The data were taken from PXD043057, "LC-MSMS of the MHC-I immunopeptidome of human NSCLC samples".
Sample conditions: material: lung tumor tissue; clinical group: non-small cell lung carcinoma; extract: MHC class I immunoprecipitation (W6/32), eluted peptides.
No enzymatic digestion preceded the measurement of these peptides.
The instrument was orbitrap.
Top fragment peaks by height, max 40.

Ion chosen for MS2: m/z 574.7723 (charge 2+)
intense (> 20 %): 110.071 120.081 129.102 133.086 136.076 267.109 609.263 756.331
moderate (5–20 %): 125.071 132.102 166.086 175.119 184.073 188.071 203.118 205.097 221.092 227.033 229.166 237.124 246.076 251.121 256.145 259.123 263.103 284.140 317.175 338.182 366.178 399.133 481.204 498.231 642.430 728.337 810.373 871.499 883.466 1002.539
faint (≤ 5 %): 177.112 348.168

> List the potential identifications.
HEVDQFLNF
Chance of being right: 0.99

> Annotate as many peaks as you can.
166.086 y1, 267.109 b2, 366.178 b3, 481.204 b4, 609.263 b5, 756.331 b6, 263.103 y2-NH3, 348.168 b3-H2O, 338.182 a3, 728.337 a6, 110.071 imm. H, 120.081 imm. F

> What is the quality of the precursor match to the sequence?
The calculated m/z comes out at 574.7722, for an error of +0.2 ppm.

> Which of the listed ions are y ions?
y1.

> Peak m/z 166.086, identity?
The peak at m/z 166.086 is assigned to y1, which represents the last residue (F), charge 1+.

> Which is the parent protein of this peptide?
Cyclic AMP-responsive element-binding protein 3-like protein 2 (CREB3L2, Q70SY1), residues 182 to 190.